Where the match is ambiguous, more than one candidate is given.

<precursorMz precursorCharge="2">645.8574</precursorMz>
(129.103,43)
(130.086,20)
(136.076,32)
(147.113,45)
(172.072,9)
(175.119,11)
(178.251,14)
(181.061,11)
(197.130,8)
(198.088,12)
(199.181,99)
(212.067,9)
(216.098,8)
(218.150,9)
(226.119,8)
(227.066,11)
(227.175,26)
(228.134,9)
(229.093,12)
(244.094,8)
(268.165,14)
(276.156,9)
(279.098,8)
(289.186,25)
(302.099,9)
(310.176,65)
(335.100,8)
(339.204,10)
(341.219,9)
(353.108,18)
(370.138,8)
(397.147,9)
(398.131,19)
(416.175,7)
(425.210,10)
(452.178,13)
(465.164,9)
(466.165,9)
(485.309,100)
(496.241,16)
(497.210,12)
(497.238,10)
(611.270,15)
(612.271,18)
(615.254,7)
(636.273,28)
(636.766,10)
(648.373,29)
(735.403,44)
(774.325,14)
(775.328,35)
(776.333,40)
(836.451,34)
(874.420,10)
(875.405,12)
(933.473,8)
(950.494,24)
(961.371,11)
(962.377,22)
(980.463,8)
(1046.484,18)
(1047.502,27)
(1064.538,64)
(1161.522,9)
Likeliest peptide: IINNTSYPVAAK
Reliability: very high
Modified residues: none; Precursor mass error: +1.8 ppm; From protein: Transcriptional regulator, LacI family (Moth_0629, Q2RKT1); Observed mass: 1289.700 Da; Order taken from the database: P8-V9
Fragment assignments: 147.113 is y1, 218.150 is y2, 289.186 is y3, 485.309 is y5, 648.373 is y6, 735.403 is y7, 836.451 is y8, 950.494 is y9, 1064.538 is y10, 227.175 is b2, 341.219 is b3, 129.103 is y1-H2O, 130.086 is y1-NH3, 933.473 is y9-NH3, 1047.502 is y10-NH3, 199.181 is a2, 197.130 is int(PV), 198.088 is int(NT-H2O), 216.098 is int(NT), 228.134 is int(IN), 229.093 is int(NN), 268.165 is int(PVA), 339.204 is int(PVAA), 136.076 is Imm-Y

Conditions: Material from Moorella thermoacetica ATCC 39073 was analysed. Conditions of this sample: strain: ATCC 39073. Enzyme: trypsin. Instrument: Orbitrap Fusion Lumos; fragmentation: HCD.